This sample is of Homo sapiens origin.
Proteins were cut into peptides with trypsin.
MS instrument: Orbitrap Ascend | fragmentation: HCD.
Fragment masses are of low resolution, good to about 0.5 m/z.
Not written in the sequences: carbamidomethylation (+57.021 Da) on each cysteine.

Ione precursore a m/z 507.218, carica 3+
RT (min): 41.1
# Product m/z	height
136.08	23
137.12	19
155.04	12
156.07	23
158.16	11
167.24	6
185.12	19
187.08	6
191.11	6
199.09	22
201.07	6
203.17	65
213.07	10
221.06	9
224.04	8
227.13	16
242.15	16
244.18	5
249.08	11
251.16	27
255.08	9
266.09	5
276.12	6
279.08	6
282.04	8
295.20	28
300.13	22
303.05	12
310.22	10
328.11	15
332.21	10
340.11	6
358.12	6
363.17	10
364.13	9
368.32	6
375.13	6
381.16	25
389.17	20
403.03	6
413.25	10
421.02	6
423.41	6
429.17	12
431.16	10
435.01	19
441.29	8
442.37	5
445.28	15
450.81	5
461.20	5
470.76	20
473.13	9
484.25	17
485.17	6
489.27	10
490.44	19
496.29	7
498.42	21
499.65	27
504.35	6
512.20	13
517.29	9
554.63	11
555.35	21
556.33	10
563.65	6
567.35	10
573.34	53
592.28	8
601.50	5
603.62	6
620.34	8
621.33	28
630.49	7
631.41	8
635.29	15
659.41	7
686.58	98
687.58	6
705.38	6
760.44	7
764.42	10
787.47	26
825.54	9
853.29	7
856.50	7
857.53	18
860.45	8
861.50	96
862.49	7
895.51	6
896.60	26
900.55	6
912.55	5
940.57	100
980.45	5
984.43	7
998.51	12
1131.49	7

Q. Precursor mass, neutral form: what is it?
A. By the relation M = (m/z − 1.00728) × 3, M is 1518.632 Da.

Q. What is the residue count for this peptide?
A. Length: 12 residues.

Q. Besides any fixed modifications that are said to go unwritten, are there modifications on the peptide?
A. Yes: a heavy SILAC label on K12.

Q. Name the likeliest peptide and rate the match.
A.
1. FMDQHPEMDFSK[Label:13C(6)15N(2)] (99%)

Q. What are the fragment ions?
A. y1 at 155.04; y2 at 242.15; a2 at 251.16; b2 at 279.08; y3 at 389.17; y7^2+ at 431.16; y8^2+ or b8-H2O^2+ at 499.65; y4 at 504.35; y10^2+ at 621.33; y5 at 635.29; b5 at 659.41; y11^2+ at 686.58; y6 at 764.42; y7 at 861.50; y7 isotope at 862.49; y8 at 998.51; b9 at 1131.49

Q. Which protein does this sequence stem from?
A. Nuclear migration protein nudC (NUDC, Q9Y266), residues 316 to 327.

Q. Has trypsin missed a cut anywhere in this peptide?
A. None.